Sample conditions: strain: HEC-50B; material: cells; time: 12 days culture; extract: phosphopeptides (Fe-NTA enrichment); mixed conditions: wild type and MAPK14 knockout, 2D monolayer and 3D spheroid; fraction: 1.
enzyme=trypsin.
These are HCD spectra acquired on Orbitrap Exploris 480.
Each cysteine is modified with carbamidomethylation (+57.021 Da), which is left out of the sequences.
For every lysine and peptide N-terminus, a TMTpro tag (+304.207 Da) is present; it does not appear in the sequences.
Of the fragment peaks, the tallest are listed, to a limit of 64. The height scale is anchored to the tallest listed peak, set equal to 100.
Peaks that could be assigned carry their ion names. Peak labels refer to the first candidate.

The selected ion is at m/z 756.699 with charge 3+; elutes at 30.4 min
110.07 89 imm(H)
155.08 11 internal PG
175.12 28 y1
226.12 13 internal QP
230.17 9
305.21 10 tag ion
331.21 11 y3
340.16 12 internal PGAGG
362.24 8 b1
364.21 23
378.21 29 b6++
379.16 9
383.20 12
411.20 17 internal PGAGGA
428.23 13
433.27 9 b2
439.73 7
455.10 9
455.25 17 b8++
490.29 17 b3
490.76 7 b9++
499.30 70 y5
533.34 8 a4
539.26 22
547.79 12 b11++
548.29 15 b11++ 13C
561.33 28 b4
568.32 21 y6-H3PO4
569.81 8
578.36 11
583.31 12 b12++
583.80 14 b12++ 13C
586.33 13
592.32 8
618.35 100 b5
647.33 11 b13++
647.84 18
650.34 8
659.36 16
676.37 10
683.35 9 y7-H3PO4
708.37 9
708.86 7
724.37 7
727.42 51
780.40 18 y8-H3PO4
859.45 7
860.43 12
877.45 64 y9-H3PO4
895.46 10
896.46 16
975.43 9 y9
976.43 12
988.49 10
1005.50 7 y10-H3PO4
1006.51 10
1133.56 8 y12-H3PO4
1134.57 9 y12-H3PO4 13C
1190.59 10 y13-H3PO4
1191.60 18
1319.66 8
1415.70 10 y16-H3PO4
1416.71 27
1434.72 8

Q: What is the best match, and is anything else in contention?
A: GAGAGHPGAGGAQPPDS(ph)PAGVR
Est. probability: 99%
Alternatives: n/a

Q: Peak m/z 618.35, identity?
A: m/z 618.35: b5, the first 5 residues (GAGAG), charge 1+.

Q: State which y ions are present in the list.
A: y1, y3, y5 and y9.

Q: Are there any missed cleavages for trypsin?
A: No missed sites.